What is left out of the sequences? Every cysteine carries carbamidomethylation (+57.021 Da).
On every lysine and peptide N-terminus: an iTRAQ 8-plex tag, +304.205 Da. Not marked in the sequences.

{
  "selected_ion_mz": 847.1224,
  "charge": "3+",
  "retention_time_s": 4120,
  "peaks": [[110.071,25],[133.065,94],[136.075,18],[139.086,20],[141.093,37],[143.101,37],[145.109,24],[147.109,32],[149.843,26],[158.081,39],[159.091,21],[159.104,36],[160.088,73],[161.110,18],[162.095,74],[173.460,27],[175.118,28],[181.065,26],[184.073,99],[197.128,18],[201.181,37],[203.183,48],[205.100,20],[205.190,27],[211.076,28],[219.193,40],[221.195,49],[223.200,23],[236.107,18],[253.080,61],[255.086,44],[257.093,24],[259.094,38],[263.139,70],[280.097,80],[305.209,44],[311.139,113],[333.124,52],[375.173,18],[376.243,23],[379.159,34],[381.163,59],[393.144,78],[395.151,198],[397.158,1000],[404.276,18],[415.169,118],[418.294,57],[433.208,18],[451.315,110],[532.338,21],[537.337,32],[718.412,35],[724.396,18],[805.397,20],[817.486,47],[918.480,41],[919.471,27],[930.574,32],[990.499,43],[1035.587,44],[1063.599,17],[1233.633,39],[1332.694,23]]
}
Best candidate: LNWVIVEGECPTLSYVVTR - highly likely, 90%
Modifications: only the fixed ones
Intensity explained: 9%
Backbone bonds with an ion: 8 of 18
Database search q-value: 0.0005
Observed mass: 2538.345 Da
Order not shown by the fragments: V6-C10, P11-L13, S14-T18
Explained peaks: 136.075 Imm-Y, 159.091 Imm-W, 175.118 y1, 418.294 b1, 532.338 b2, 718.412 b3, 724.396 y6, 805.397 y14^2, 817.486 b4, 930.574 b5, 1035.587 y9

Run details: Sample species: Sus scrofa domesticus. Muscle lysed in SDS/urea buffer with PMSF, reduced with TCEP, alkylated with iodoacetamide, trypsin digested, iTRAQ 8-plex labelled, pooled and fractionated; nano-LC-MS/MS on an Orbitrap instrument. The sample: run type: fraction series; strain: Duroc x Landrace x Large White crossbred; material: longissimus dorsi skeletal muscle; multiplexed diets: control (1.31% lysine), lysine deficiency (0.83% lysine), lysine rescue, pooled reference; fraction: 10. Cleavage enzyme: trypsin. Instrument: Orbitrap Fusion; fragmentation: HCD.